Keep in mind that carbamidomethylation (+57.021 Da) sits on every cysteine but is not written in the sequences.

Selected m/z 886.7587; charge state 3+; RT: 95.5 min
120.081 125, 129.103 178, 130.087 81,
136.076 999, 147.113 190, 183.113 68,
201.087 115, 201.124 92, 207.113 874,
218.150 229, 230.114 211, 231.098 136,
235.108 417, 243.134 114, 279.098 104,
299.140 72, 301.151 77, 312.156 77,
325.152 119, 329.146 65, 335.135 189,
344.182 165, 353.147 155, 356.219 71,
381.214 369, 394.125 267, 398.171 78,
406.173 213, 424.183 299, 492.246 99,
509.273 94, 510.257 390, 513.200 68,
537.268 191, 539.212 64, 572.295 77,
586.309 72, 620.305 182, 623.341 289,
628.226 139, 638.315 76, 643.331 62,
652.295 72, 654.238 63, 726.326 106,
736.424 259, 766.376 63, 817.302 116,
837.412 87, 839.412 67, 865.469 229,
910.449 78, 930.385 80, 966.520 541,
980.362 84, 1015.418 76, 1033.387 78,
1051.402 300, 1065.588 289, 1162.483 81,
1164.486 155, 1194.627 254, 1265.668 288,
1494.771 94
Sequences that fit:
#1 AYYDDPN[Ammonia-loss]GTALTQAEVTELIEYAK	0.70
#2 something unlisted	0.30
Observed mass: 2657.254 Da
Matched peaks: {"y1": 147.113, "y2": 218.150, "y3": 381.214, "y4": 510.257, "y5": 623.341, "y6": 736.424, "y7": 865.469, "y8": 966.520, "y9": 1065.588, "y10": 1194.627, "y11": 1265.668, "y13": 1494.771, "b2": 235.108, "b3": 398.171, "b4": 513.200, "b5": 628.226, "b9": 980.362, "b10": 1051.402, "b11": 1164.486, "y1-H2O": 129.103, "y1-NH3": 130.087, "y2-NH3": 201.124, "y4-H2O": 492.246, "b10-H2O": 1033.387, "a2": 207.113, "internal AE": 201.087, "internal TQ": 230.114, "internal TE": 231.098, "internal EL": 243.134, "internal YD": 279.098, "internal TQA": 301.151, "internal QAE": 329.146, "internal TEL": 344.182, "internal PN[Ammonia-loss]GT": 353.147, "internal ELI": 356.219, "internal YDD": 394.125, "internal PN[Ammonia-loss]GTA": 424.183, "internal PN[Ammonia-loss]GTAL": 537.268, "imm. Y": 136.076}

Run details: Proteins were cut into peptides with trypsin. Spectra from Orbitrap Fusion Lumos, fragmentation method HCD.